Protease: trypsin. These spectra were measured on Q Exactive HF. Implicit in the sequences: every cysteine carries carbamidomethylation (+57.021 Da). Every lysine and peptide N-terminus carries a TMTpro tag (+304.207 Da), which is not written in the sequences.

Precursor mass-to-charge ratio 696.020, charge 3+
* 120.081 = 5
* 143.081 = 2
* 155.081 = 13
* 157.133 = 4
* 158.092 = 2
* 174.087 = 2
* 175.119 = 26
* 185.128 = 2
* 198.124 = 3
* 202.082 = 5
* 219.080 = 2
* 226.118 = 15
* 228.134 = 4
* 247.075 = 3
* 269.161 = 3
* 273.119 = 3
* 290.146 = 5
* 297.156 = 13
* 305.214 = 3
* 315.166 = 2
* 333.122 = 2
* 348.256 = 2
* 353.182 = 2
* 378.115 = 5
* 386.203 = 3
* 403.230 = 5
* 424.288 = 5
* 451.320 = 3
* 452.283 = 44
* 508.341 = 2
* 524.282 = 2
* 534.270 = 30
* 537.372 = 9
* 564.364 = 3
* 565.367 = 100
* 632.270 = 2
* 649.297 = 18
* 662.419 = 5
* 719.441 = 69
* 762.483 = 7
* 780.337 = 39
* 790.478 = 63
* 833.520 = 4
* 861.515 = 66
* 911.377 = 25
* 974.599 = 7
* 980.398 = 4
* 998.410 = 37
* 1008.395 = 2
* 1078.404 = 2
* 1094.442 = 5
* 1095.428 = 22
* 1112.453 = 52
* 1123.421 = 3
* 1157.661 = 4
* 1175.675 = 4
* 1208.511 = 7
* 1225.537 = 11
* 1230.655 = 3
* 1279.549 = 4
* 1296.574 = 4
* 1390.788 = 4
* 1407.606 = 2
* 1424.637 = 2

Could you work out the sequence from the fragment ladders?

Charge 3+ and m/z 696.020 put the neutral mass of the precursor at 2085.038 Da.

y ladder, read from the C-terminal end, beginning with water plus a proton (19.018):
y1 175.119: +156.101 = R
y2 290.146: +115.027 = D
y3 403.230: +113.084 = L/I
y4 534.270: +131.040 = M
y5 649.297: +115.027 = D
y6 780.337: +131.040 = M
y7 911.377: +131.040 = M
y8 998.410: +87.033 = S
y9 1112.453: +114.043 = N
y10 1225.537: +113.084 = L/I
y11 1296.574: +71.037 = A
y? 1424.637: +128.063 = a gap, perhaps Q, or A + G
The last y ion falls 661.41 short of MH+, which corresponds to residues left unassigned

Beginning at a proton (1.007), read the b ions from the N-terminus:
b1 452.283: +451.276 = F with the terminal +304.21
b2 565.367: +113.084 = L/I
b3 662.419: +97.052 = P
b4 719.441: +57.022 = G
b5 790.478: +71.037 = A
b6 861.515: +71.037 = A
b7 974.599: +113.084 = L/I
b9 1175.675: +201.076 = a gap, perhaps N + S

Assigned peptide FIPGAALNSMMDMLDR, theoretical mass 2085.038 Da. These steps cannot tell L from I.

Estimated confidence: secure, 99%
Assignments: F immonium 120.081; internal AA 143.081; internal PG 155.081; internal AL-CO 157.133; y1-NH3 158.092; internal NS-CO 174.087; y1 175.119; internal AL 185.128; internal NS 202.082; internal SM 219.080; internal PGA 226.118; internal LN 228.134; internal MD 247.075; y2-NH3 273.119; y2 290.146; internal PGAA 297.156; intact tag 305.214; internal LNS 315.166; internal NSM 333.122; internal MMD 378.115; y3-NH3 386.203; y3 403.230; a1 424.288; b1 452.283; internal PGAALN 524.282; y4 534.270; a2 537.372; b2 565.367; y5-NH3 632.270; y5 649.297; b3 662.419; b4 719.441; a5 762.483; y6 780.337; b5 790.478; a6 833.520; b6 861.515; y7 911.377; b7 974.599; y8-H2O 980.398; y8 998.410; y9-H2O 1094.442; y9-NH3 1095.428; y9 1112.453; b9-H2O 1157.661; b9 1175.675; y10-NH3 1208.511; y10 1225.537; y11-NH3 1279.549; y11 1296.574; y13-NH3 1407.606; y13 1424.637